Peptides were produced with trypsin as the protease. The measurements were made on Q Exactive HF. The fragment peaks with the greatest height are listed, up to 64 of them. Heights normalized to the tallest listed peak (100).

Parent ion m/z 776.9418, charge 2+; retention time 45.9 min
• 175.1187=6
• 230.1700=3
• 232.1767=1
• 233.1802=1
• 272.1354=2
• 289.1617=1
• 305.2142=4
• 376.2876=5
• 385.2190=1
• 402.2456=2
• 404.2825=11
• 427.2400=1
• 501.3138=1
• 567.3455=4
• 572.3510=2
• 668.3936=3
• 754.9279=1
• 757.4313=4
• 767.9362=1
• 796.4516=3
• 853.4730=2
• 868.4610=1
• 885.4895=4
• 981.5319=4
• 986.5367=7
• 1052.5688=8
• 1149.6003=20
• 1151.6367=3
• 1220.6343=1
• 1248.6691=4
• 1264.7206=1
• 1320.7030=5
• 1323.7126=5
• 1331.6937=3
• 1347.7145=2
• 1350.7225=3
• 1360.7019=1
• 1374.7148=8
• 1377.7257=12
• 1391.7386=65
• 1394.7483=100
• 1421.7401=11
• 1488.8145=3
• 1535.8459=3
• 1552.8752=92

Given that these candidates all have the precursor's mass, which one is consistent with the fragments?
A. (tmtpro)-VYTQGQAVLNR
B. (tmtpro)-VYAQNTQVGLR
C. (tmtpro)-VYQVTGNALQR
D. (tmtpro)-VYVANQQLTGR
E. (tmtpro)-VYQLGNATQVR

Final answer: A, (tmtpro)-VYTQGQAVLNR. Compare the matched b and y ions: 18 for A, 7 for B, 5 for C, 5 for D and 7 for E.

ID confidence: 99%
What each peak is: {"precursor": 1552.8752, "y10": 1149.6003, "b1": 404.2825, "b7": 1052.5688, "y9": 986.5367, "y1": 175.1187, "a1": 376.2876, "b6": 981.5319, "y7": 757.4313, "b2": 567.3455, "intact tag": 305.2142, "y8": 885.4895, "b8": 1151.6367, "b4": 796.4516, "b3": 668.3936, "y2-NH3": 272.1354, "b5": 853.4730, "y3": 402.2456, "y5": 572.3510, "y3-NH3": 385.2190, "precursor-H2O++": 767.9362, "y2": 289.1617, "y4": 501.3138, "b9": 1264.7206, "y8-NH3": 868.4610}